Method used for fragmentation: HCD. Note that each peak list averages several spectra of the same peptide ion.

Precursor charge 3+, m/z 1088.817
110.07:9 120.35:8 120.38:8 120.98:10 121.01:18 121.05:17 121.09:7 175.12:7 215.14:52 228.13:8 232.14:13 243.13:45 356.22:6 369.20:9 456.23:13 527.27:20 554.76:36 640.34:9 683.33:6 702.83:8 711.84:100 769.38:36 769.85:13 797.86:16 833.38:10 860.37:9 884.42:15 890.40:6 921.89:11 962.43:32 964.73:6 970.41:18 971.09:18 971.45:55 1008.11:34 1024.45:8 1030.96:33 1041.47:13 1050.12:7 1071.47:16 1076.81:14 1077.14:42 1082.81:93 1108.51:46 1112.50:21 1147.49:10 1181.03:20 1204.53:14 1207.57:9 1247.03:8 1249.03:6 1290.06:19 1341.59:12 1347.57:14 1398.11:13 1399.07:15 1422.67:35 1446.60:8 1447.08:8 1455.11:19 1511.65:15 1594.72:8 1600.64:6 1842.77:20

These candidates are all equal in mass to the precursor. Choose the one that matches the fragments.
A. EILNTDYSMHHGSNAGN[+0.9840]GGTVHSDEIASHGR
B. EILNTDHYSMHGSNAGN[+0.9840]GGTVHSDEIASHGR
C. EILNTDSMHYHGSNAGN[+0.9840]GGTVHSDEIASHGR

Answer: C
The number of matched b and y ions is 33 for A, 33 for B and 36 for C.

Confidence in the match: confident
Annotation: 175.12 -> y1, 232.14 -> y2, 369.20 -> y3, 456.23 -> y4, 527.27 -> y5, 640.34 -> y6, 769.38 -> y7, 884.42 -> y8, 971.45 -> y9, 1108.51 -> y10, 554.76 -> y10(2+), 1207.57 -> y11, 683.33 -> y13(2+), 1422.67 -> y14, 711.84 -> y14(2+), 1594.72 -> y16, 797.86 -> y16(2+), 833.38 -> y17(2+), 890.40 -> y18(2+), 962.43 -> y20(2+), 1030.96 -> y21(2+), 1112.50 -> y22(2+), 1181.03 -> y23(2+), 1290.06 -> y25(2+), 1347.57 -> y26(2+), 1398.11 -> y27(2+), 1455.11 -> y28(2+), 970.41 -> y28(3+), 1511.65 -> y29(2+), 1008.11 -> y29(3+), 243.13 -> b2, 356.22 -> b3, 1041.47 -> b9, 1204.53 -> b10, 1341.59 -> b11, 1842.77 -> b17, 921.89 -> b17(2+), 1147.49 -> b22(2+), 702.83 -> y14-18(2+), 1446.60 -> y28-17(2+), 1024.45 -> b9-17, 215.14 -> a2, 1082.81 -> parent-18(3+), 228.13 -> int. LN, 110.07 -> immonium H, 1447.08 -> y28-17(2+) M+1